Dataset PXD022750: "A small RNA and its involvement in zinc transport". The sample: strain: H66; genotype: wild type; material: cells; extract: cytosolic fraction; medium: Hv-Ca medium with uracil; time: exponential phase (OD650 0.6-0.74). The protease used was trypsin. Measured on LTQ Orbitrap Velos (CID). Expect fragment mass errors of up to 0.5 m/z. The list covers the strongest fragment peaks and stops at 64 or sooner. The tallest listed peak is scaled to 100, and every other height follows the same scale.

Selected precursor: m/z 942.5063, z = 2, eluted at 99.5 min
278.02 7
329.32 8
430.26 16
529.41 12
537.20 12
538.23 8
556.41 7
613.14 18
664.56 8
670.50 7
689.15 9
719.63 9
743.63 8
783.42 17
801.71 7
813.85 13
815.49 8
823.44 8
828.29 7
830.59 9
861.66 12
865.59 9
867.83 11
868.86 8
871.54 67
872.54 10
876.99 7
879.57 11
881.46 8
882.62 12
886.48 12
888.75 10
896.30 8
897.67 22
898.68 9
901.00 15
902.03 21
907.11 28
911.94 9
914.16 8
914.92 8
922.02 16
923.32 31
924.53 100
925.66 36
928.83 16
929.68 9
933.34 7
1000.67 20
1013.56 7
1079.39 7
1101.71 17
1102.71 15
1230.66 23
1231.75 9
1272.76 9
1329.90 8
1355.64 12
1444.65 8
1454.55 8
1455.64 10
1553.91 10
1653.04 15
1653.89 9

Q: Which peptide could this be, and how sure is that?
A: {"LLAAADVETEGADVVVVGR": "99%"}

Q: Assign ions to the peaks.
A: 430.26 = y(4), 529.41 = y(5), 537.20 = b(6)-H2O, 743.63 = y(7), 783.42 = b(8), 871.54 = y(9), 872.54 = y(9) isotope, 876.99 = y(18)-H2O++, 933.34 = precursor-H2O++, 1000.67 = y(10), 1013.56 = b(10), 1101.71 = y(11), 1230.66 = y(12), 1231.75 = y(12) isotope, 1329.90 = y(13), 1355.64 = b(14), 1444.65 = y(14), 1454.55 = b(15), 1553.91 = b(16), 1653.04 = b(17), 1653.89 = b(17) isotope